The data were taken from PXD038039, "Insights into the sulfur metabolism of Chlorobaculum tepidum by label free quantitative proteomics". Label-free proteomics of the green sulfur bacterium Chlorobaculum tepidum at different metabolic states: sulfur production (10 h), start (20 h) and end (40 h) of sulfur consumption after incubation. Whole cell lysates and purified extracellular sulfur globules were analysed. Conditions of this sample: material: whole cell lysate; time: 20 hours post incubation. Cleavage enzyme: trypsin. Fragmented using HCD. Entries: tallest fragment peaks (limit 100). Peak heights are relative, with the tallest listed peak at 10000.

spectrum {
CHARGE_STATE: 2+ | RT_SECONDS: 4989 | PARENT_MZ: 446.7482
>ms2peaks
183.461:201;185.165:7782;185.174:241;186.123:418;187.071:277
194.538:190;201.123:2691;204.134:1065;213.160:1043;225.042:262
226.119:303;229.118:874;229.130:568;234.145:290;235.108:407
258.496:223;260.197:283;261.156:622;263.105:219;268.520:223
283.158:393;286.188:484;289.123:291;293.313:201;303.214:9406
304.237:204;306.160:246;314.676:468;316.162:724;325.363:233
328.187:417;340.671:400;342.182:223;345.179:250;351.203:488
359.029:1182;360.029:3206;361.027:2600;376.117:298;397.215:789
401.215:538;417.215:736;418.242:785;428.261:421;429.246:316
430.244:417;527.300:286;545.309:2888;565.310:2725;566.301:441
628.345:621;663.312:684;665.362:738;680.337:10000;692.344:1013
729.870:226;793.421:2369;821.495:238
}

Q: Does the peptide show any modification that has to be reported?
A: The answer is no.

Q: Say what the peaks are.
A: 185.165 [a2] | 201.123 [internal-ID-CO] | 213.160 [b2] | 229.118 [internal-ID] | 235.108 [internal-DF-CO] | 263.105 [internal-DF] | 283.158 [y4(2+)] | 286.188 [y2-NH3] | 303.214 [y2] | 328.187 [b3] | 340.671 [y5(2+)] | 397.215 [y6(2+)] | 401.215 [y3-NH3] | 418.242 [y3] | 565.310 [y4] | 663.312 [y5-NH3] | 680.337 [y5] | 793.421 [y6]

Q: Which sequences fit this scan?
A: VIDFDKR - 98%

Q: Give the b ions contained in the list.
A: b2 and b3.

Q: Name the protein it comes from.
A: P840 reaction center 17 kDa protein (pscD, Q8KEP5), residues 102 to 108.